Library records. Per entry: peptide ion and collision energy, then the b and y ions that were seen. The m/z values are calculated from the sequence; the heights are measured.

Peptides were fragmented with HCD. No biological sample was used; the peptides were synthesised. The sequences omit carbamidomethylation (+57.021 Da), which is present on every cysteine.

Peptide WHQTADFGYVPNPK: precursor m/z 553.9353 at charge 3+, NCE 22
147.113	20	y1
228.134	18	y4²⁺
244.166	42	y2
277.668	27	y5²⁺
324.146	13	b2
358.208	11	y3
359.200	36	y6²⁺
370.162	32	b6²⁺
387.711	20	y7²⁺
443.696	61	b7²⁺
455.261	492	y4
461.245	67	y8²⁺
472.206	81	b8²⁺
518.759	7	y9²⁺
553.252	14	b4
554.330	999	y5
603.272	37	b10²⁺
624.289	32	b5
717.393	133	y6
739.316	126	b6
757.347	13	b13²⁺
774.414	187	y7
886.384	47	b7
921.483	25	y8
943.406	111	b8
1036.510	12	y9
1106.469	102	b9

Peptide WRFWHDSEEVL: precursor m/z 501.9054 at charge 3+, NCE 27
132.102	508	y1
231.170	35	y2
464.714	65	b6²⁺
508.230	38	b7²⁺
572.752	189	b8²⁺
637.273	999	b9²⁺
676.335	28	b4
686.807	183	b10²⁺
813.394	35	b5
928.421	33	b6
1273.538	32	b9

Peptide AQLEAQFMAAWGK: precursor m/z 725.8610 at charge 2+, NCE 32
147.113	53	y1
200.103	999	b2
204.134	229	y2
313.187	227	b3
390.214	350	y3
442.230	93	b4
461.251	256	y4
513.267	40	b5
532.288	229	y5
663.328	214	y6
788.394	14	b7
810.397	308	y7
938.455	176	y8
1009.492	441	y9
1138.535	321	y10
1251.619	339	y11

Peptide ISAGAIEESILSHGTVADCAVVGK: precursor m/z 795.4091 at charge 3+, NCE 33
147.113	232	y1
201.123	643	b2
204.134	851	y2
272.160	89	b3
303.203	999	y3
329.182	138	b4
400.219	479	b5
402.271	232	y4
473.308	77	y5
513.303	46	b6
607.303	179	y12²⁺
633.339	295	y6
642.346	54	b7
650.819	128	y13²⁺
683.354	46	b14²⁺
707.361	145	y14²⁺
748.366	159	y7
763.903	163	y15²⁺
771.388	50	b8
807.419	261	y16²⁺
819.403	306	y8
871.941	331	y17²⁺
918.471	218	y9
936.462	682	y18²⁺
971.504	45	b10
993.004	481	y19²⁺
1019.519	135	y10
1028.523	179	y20²⁺
1057.033	297	y21²⁺
1076.541	485	y11
1092.552	312	y22²⁺
1136.068	284	y23²⁺
1213.599	302	y12
1300.631	396	y13
1413.715	221	y14
1613.832	51	y16

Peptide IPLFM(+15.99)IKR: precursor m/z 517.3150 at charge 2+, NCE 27
175.119	43	y1
211.144	77	b2
303.214	11	y2
324.228	14	b3
355.705	11	y5²⁺
412.247	44	y6²⁺
416.298	9	y3
460.773	999	y7²⁺
471.297	7	b4
563.333	25	y4
618.332	10	b5
710.402	86	y5
731.416	6	b6
823.486	109	y6
859.511	11	b7
920.539	91	y7

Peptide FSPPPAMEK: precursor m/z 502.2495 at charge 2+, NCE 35
147.113	121	y1
235.108	115	b2
276.155	44	y2
288.147	73	y5²⁺
336.673	567	y6²⁺
385.199	646	y7²⁺
407.196	58	y3
478.233	48	y4
575.286	480	y5
672.339	999	y6
769.391	434	y7
856.423	29	y8

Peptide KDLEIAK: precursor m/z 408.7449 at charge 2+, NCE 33
147.113	785	y1
218.150	669	y2
244.129	147	b2
331.234	344	y3
357.213	120	b3
460.277	172	y4
486.256	191	b4
573.361	339	y5
599.340	162	b5
670.377	83	b6
688.388	999	y6

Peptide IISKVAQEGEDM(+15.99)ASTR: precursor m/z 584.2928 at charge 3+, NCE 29
175.119	50	y1
182.103	7	y3²⁺
227.175	155	b2
276.167	28	y2
291.139	17	y5²⁺
314.207	9	b3
348.653	42	y6²⁺
363.199	92	y3
370.737	6	b7²⁺
413.174	4	y7²⁺
434.236	138	y4
441.685	19	y8²⁺
442.302	8	b4
463.769	7	b9²⁺
506.206	5	y9²⁺
528.290	4	b10²⁺
541.371	22	b5
570.235	7	y10²⁺
581.271	98	y5
585.804	11	b11²⁺
605.754	5	y11²⁺
612.408	30	b6
655.288	9	y12²⁺
659.321	6	b12²⁺
696.298	152	y6
719.336	32	y13²⁺
740.466	33	b7
762.852	999	y14²⁺
819.394	219	y15²⁺
825.341	58	y7
869.509	18	b8
882.362	140	y8
926.531	11	b9
1011.405	78	y9
1055.573	10	b10
1139.463	33	y10
1170.600	11	b11
1210.500	60	y11
1309.569	27	y12

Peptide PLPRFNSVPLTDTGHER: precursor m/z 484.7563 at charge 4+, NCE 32
175.119	118	y1
211.144	558	b2
221.114	134	y3²⁺
249.625	80	y4²⁺
300.148	254	y5²⁺
304.162	87	y2
342.505	96	y9³⁺
357.662	67	y6²⁺
363.208	18	b6²⁺
406.724	204	b7²⁺
408.186	190	y7²⁺
441.220	120	y3
456.259	115	b8²⁺
464.728	62	y8²⁺
498.242	332	y4
513.254	600	y9²⁺
575.960	77	y15³⁺
599.290	567	y5
714.317	485	y6
725.409	36	b6
812.441	330	b7
815.364	999	y7
911.510	303	b8
928.448	302	y8
1025.501	508	y9

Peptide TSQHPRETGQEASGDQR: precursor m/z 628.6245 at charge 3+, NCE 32
175.119	12	y1
189.087	15	b2
303.178	273	y2
317.146	15	b3
317.151	15	y6²⁺
454.204	153	b4
475.226	63	y4
561.768	93	b10²⁺
562.258	163	y5
626.289	135	b11²⁺
633.295	185	y6
661.808	84	b12²⁺
667.308	17	y12²⁺
705.324	14	b13²⁺
715.835	999	y13²⁺
762.338	86	y7
784.364	383	y14²⁺
791.348	126	b15²⁺
848.393	110	y15²⁺
891.909	22	y16²⁺
1122.529	16	b10

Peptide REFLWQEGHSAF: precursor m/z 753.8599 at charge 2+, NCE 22
166.086	198	y1
461.214	65	y4
518.236	115	y5
546.303	105	b4
592.286	397	b9²⁺
635.802	631	b10²⁺
647.278	71	y6
671.320	999	b11²⁺
732.383	174	b5
860.441	139	b6
961.416	87	y8
989.484	171	b7
1046.505	96	b8
1183.564	80	b9

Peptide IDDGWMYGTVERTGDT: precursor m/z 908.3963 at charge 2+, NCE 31
120.066	18	y1
229.118	90	b2
235.092	17	y2
344.145	66	b3
393.162	20	y4
401.167	101	b4
549.263	200	y5
587.246	117	b5
678.305	174	y6
718.286	92	b6
777.374	176	y7
878.421	153	y8
881.350	32	b7
935.443	991	y9
1098.506	999	y10
1229.547	806	y11
1415.626	72	y12
1423.631	26	b12
1472.647	88	y13
1587.674	44	y14
1702.701	21	y15

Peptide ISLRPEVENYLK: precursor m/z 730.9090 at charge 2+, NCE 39
147.113	507	y1
201.123	240	b2
260.197	241	y2
314.207	7	b3
348.706	11	b6²⁺
398.240	27	b7²⁺
423.260	65	y3
462.761	63	b8²⁺
470.309	294	b4
496.258	7	y8²⁺
519.783	49	b9²⁺
537.303	38	y4
567.361	7	b5
601.314	33	b10²⁺
666.346	22	y5
696.404	339	b6
765.414	18	y6
795.472	211	b7
924.515	668	b8
991.509	44	y8
1038.558	999	b9
1201.621	191	b10
1314.705	32	b11
1347.727	10	y11